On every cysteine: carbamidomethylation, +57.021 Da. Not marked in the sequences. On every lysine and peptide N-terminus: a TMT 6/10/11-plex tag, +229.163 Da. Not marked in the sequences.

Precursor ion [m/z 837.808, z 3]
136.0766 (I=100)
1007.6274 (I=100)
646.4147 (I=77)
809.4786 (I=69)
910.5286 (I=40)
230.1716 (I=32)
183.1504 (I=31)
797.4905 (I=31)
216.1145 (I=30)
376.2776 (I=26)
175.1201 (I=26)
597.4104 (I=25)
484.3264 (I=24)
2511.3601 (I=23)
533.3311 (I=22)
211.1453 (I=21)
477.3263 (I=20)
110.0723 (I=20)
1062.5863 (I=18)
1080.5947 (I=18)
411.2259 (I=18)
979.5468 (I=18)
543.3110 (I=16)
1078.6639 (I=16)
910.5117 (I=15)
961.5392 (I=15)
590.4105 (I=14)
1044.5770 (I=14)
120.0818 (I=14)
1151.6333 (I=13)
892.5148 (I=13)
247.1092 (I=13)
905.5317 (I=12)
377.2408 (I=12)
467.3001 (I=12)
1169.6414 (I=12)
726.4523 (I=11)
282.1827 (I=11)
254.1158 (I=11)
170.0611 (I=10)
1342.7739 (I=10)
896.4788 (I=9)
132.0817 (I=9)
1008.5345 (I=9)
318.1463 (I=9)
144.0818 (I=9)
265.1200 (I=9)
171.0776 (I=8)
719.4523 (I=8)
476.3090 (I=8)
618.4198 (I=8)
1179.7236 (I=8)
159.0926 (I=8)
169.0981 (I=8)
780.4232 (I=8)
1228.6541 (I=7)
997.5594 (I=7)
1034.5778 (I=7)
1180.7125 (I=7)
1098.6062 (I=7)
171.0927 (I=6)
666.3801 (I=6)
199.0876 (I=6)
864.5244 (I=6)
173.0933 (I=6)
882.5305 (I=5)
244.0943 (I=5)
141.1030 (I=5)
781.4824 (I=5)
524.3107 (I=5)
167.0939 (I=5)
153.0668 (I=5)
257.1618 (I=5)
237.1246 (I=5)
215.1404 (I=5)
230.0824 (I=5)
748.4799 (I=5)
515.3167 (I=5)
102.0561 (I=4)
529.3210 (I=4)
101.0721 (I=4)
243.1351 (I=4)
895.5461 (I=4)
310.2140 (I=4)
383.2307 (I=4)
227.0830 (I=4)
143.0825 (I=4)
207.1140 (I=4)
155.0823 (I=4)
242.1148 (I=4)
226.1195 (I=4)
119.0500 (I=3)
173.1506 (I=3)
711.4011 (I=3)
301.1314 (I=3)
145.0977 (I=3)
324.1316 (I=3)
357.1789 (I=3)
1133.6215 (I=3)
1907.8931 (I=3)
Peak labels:
m/z 175.12: y1
m/z 484.33: y4
m/z 597.41: y5
m/z 726.45: y6
m/z 797.49: y7
m/z 1007.63: y9
m/z 1078.66: y10
m/z 1179.72: y11
m/z 1342.77: y12
m/z 377.24: b1
m/z 476.31: b2
m/z 533.33: b3
m/z 646.41: b4
m/z 809.48: b5
m/z 910.53: b6
m/z 997.56: b7
m/z 1098.61: b8
m/z 1169.64: b9
m/z 257.16: y2-NH3
m/z 467.30: y4-NH3
m/z 515.32: b3-H2O
m/z 892.51: b6-H2O
m/z 979.55: b7-H2O
m/z 1080.59: b8-H2O
m/z 1151.63: b9-H2O
m/z 618.42: a4
m/z 781.48: a5
m/z 882.53: a6
m/z 141.10: internal AP-CO
m/z 145.10: internal TA-CO
m/z 155.08: internal TA-H2O
m/z 169.10: internal AP
m/z 173.09: internal TA
m/z 183.15: internal PI-CO
m/z 211.15: internal PI
m/z 215.14: internal EI-CO
m/z 237.12: internal YT-CO
m/z 243.14: internal EI
m/z 247.11: internal YT-H2O
m/z 265.12: internal YT
m/z 282.18: internal API
m/z 310.21: internal PLV
m/z 383.23: internal TAPI
m/z 411.23: internal PIAE
m/z 524.31: internal PIAEI
m/z 102.06: immonium E
m/z 120.08: immonium F
m/z 136.08: immonium Y
m/z 230.17: intact tag
Assignment: FVGLYTSTAYTAPIAEIPLVR - 0.99
PTMs: only the fixed ones; Formula: C116[13C]4H188N25[15N]O32; Calculated mass: 2510.3988 Da; Bonds covered: 17 of 20; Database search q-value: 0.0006; Source protein: NAD-glutamate dehydrogenase (gudB, Q0KBX7); Protein positions: 330-350; Taxon: Cupriavidus necator; Residues whose order the peaks leave open: P13-I14, P18-V20

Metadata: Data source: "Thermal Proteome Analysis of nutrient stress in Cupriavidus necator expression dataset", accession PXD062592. The sample material stems from Cupriavidus necator H16. Sample conditions: strain: H16; material: cells. The protein sample was treated with trypsin for digestion. Spectra were acquired on Q Exactive. The peak lists were processed by MaxQuant, which moves fragments of known charge to their 1+ m/z.